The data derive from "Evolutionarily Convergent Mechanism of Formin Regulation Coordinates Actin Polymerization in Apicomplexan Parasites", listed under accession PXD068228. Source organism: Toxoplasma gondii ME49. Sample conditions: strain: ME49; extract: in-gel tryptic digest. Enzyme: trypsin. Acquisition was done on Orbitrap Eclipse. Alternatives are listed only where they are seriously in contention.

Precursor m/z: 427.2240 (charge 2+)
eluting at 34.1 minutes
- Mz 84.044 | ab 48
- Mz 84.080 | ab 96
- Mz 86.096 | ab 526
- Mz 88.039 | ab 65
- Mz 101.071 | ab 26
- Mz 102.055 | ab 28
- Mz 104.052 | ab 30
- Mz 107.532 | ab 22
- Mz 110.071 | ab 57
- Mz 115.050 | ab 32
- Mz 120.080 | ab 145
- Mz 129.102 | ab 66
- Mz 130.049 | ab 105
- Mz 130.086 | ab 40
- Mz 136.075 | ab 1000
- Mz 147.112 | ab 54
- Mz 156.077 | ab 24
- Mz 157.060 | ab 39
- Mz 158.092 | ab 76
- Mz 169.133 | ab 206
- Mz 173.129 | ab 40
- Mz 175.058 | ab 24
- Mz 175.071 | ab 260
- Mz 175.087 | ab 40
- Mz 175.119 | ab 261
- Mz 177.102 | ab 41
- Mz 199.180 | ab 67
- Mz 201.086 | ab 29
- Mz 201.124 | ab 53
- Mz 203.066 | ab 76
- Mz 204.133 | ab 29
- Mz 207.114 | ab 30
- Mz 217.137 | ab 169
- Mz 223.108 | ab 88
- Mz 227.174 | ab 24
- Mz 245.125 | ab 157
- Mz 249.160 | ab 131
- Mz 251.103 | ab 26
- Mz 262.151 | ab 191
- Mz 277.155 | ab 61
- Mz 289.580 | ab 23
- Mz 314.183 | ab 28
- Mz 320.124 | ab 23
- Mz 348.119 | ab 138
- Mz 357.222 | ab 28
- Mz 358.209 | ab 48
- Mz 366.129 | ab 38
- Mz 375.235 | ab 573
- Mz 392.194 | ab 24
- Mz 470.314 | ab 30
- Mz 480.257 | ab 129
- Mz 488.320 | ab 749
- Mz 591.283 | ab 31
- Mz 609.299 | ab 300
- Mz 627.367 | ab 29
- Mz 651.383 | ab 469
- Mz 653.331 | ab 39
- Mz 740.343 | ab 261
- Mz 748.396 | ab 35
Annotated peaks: 175.119 -> y1 +R, 262.151 -> y2 +S, 375.235 -> y3 +I, 488.320 -> y4 +L, 651.383 -> y5 +Y, 203.066 -> b2 +DS, 366.129 -> b3 +Y, 158.092 -> y1-NH3, 245.125 -> y2-NH3, 357.222 -> y3-H2O, 358.209 -> y3-NH3, 470.314 -> y4-H2O, 348.119 -> b3-H2O, 88.039 -> a1, 175.071 -> a2, 173.129 -> int(IS-CO), 199.180 -> int(LI-CO), 201.124 -> int(IS), 223.108 -> int(SY-CO), 227.174 -> int(LI), 249.160 -> int(YL-CO), 251.103 -> int(SY), 277.155 -> int(YL), 86.096 -> immonium L/I, 136.075 -> immonium Y
Plausible peptides:
1. DSYLISR, 0.99
Mods: none
Calculated monoisotopic mass: 852.4341 Da
Matched intensity: 69%
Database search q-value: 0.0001
Source protein: P-type Cu(+) transporter (PMCAA1, A0A125YSP6)
Taxon: Toxoplasma gondii
Measured neutral mass: 852.433 Da
Stretches of unproven order: D1-S2